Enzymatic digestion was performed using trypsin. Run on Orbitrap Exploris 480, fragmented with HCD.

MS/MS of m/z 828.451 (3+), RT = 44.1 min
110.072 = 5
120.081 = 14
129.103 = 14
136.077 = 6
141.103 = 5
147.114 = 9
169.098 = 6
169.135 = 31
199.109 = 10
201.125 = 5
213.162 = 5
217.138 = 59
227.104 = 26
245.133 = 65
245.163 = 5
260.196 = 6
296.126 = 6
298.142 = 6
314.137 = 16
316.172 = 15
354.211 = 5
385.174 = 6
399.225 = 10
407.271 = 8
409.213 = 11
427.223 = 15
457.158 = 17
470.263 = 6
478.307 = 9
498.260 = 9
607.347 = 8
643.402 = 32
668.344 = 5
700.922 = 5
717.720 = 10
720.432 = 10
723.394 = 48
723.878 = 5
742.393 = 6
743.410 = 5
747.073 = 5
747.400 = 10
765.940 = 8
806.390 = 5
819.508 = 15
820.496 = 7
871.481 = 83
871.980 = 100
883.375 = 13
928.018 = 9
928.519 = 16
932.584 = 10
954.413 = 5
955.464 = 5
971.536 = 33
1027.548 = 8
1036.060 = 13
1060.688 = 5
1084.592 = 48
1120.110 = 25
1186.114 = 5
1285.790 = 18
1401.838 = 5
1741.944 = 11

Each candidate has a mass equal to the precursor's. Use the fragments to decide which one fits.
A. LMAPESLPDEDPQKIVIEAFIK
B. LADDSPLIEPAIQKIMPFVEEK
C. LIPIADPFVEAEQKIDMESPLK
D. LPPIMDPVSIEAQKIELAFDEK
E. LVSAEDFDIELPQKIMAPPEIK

A (LMAPESLPDEDPQKIVIEAFIK). Looking at matched b and y ions, we get 22 for A, 1 for B, 3 for C, 1 for D and 3 for E.

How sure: high, 99%
Fragment annotation:
immonium F 120.081
y1-18 129.103
internal-AP-28 141.103
y1 147.114
internal-AP 169.098
internal-PE-28 199.109
internal-SL 201.125
internal-IV 213.162
a2 217.138
internal-PE 227.104
b2 245.133
y2 260.196
internal-PES-18 296.126
internal-APE 298.142
internal-PES 314.137
b3 316.172
internal-APES 385.174
y3 407.271
internal-PESL 427.223
internal-PDED 457.158
y4 478.307
y5 607.347
y11(2+) 643.402
y12(2+) 700.922
y6 720.432
y19(3+) 723.394
b7 742.393
y20(3+) 747.073
y7 819.508
y15(2+) 871.481
y15(2+)+i 871.980
y16(2+) 928.018
y16(2+)+i 928.519
y8 932.584
y17(2+) 971.536
y18-17(2+) 1027.548
y18(2+) 1036.060
y9 1060.688
y19(2+) 1084.592
y20(2+) 1120.110
y11 1285.790
y15 1741.944